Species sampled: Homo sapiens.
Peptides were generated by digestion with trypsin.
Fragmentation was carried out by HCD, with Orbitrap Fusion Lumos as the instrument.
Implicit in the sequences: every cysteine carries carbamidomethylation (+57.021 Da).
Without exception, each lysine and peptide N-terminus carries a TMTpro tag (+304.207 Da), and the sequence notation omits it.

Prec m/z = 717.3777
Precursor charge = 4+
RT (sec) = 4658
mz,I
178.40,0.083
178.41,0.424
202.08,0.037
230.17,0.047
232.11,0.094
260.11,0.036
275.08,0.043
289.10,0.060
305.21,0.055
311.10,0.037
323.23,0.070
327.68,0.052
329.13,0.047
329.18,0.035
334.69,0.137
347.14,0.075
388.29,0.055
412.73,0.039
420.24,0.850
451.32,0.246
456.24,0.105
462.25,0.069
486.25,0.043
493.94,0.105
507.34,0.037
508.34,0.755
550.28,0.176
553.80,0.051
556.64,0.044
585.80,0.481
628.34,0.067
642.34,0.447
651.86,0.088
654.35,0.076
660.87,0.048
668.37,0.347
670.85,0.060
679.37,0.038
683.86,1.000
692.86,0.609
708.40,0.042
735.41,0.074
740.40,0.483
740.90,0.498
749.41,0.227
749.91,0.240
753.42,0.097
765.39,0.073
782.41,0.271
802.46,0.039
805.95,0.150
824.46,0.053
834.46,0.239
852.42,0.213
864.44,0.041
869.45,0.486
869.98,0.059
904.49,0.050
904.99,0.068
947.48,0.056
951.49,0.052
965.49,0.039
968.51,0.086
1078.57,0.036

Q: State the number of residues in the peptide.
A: Length: 21 residues.

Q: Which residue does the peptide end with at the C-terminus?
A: That is lysine (K).

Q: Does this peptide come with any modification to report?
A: Yes, the following: oxidation on M6.

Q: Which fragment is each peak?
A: 451.32 y1, 508.34 y2, 668.37 y3, 334.69 y3++, 782.41 y4, 869.45 y5, 968.51 y6, 420.24 b1, 654.35 b3, 327.68 b3++, 753.42 b4, 824.46 b5, 412.73 b5++, 486.25 b6++, 550.28 b7++, 585.80 b8++, 642.34 b9++, 692.86 b10++, 749.41 b11++, 805.95 b12++, 834.46 b13++, 869.98 b14++, 765.39 y4-NH3, 852.42 y5-NH3, 951.49 y6-NH3, 735.41 b4-H2O, 683.86 b10-H2O++, 740.40 b11-H2O++, 202.08 internal-SN, 232.11 internal-CV-CO, 260.11 internal-CV, 275.08 internal-NC, 289.10 internal-GAC, 347.14 internal-AM(+15.99)Q, 305.21 intact tag, 740.90 b11-H2O++ isotope, 749.91 b11++ isotope

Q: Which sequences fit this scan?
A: DPHVAM(+15.99)QALTLLGACVSNCGK (0.99)

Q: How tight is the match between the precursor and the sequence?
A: Calculated m/z: 717.3772; error: +0.7 ppm.

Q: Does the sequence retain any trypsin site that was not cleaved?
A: Missed cleavages: none.

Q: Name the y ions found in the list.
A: y1, y2, y3, y4, y5 and y6.

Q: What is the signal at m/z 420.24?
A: The ion b1 accounts for m/z 420.24: the first residue (D), charge 1+.